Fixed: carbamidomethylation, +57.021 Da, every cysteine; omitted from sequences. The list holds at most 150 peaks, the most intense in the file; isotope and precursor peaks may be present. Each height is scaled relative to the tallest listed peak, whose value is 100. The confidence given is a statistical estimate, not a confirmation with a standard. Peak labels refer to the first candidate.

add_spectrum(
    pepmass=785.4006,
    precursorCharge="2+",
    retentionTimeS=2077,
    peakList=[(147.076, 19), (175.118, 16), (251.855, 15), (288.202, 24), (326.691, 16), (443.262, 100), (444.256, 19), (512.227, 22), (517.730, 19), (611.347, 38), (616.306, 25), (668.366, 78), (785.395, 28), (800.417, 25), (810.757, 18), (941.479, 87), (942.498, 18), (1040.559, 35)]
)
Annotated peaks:
y_4 443.262
y_6 611.347
y_7 668.366
y_9 941.479
y_10 1040.559
b_5-H2O 512.227
prec^2+ 785.395
Candidate: LADETVCIGPAPAQK 90%
Mods: only the fixed ones
Mass error: -0.1 ppm
Bond coverage: 5 of 14
Precursor neutral mass: 1568.787 Da

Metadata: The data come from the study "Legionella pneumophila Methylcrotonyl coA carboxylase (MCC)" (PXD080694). Organisms in this study: Legionella pneumophila subsp. pneumophila and Legionella pneumophila subsp. pneumophila str. Philadelphia 1. StrepXT affinity purification, SDS-PAGE, gel band excision, digestion, LC-MS/MS on Orbitrap Exploris 240. Conditions of this sample: strain: Philadelphia 1 (ATCC 33152); extract: StrepXT affinity purification, SDS-PAGE gel band. Digest: trypsin. Instrument of acquisition: Orbitrap Exploris 240.